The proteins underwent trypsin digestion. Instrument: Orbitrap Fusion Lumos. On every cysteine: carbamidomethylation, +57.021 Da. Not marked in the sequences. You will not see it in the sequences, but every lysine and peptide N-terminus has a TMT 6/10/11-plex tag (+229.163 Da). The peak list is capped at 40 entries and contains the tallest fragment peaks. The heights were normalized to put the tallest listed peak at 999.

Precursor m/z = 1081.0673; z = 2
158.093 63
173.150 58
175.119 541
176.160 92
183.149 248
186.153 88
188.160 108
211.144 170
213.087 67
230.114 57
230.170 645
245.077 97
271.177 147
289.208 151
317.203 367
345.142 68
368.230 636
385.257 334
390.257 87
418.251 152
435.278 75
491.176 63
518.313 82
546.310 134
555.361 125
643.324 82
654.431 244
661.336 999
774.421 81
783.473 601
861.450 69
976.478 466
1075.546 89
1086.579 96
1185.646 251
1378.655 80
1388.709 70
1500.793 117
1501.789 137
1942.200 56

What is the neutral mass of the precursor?
2160.120 Da, calculated as (m/z − 1.00728) × 2.

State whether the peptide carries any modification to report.
None to report.

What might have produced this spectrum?
STQDLSDVSTDEVGIPLR 99%

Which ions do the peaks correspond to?
* 661.336 = b(4)
* 230.170 = intact tag
* 368.230 = y(3)-NH3
* 783.473 = y(7)
* 175.119 = y(1)
* 976.478 = b(7)
* 317.203 = b(1)
* 385.257 = y(3)
* 1185.646 = y(11)
* 183.149 = IP-CO internal
* 654.431 = y(6)
* 211.144 = IP internal
* 418.251 = b(2)
* 289.208 = a(1)
* 271.177 = y(2)-NH3
* 1501.789 = y(14) M+1
* 546.310 = b(3)
* 555.361 = y(5)
* 1500.793 = y(14)
* 245.077 = DE internal
* 1086.579 = y(10)
* 1075.546 = b(8)
* 390.257 = a(2)
* 643.324 = b(4)-H2O
* 518.313 = a(3)
* 774.421 = b(5)
* 1378.655 = b(11)
* 861.450 = b(6)
* 345.142 = TQD internal
* 158.093 = y(1)-NH3
* 230.114 = TQ internal

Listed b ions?
b1, b2, b3, b4, b5, b6, b7, b8 and b11.

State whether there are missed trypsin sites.
The peptide contains none.